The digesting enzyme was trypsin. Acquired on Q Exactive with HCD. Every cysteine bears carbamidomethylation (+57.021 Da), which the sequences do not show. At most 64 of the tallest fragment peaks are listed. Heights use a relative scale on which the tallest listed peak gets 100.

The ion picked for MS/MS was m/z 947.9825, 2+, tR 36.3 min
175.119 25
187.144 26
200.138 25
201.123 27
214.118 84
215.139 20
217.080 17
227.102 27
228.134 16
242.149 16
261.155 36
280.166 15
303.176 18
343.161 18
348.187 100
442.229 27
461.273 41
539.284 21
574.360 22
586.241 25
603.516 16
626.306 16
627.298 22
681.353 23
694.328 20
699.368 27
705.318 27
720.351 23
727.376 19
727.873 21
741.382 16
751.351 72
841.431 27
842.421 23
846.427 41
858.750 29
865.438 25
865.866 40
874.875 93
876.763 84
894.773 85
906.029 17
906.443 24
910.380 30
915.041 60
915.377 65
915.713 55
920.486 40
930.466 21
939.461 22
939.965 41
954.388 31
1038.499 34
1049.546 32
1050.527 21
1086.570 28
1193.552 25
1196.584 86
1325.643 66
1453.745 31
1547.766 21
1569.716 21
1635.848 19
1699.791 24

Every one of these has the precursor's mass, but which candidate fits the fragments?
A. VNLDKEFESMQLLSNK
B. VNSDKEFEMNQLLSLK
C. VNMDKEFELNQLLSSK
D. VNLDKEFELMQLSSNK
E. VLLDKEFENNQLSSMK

VNLDKEFESMQLLSNK, listed as A. b and y ions matched: 17 for A, 2 for B, 2 for C, 14 for D and 1 for E.

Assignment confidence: 99%
Ion assignments:
y2 261.155
y3 348.187
y4 461.273
y5 574.360
y8 920.486
y9 1049.546
y10 1196.584
y11 1325.643
y12 1453.745
y12²⁺ 727.376
y14²⁺ 841.431
b2 214.118
b4 442.229
b6 699.368
b7 846.427
b10 1193.552
b13 1547.766
b6-H2O 681.353
p-NH3²⁺ 939.461
internal NLD 343.161
y12²⁺ isotope 727.873
p-NH3²⁺ isotope 939.965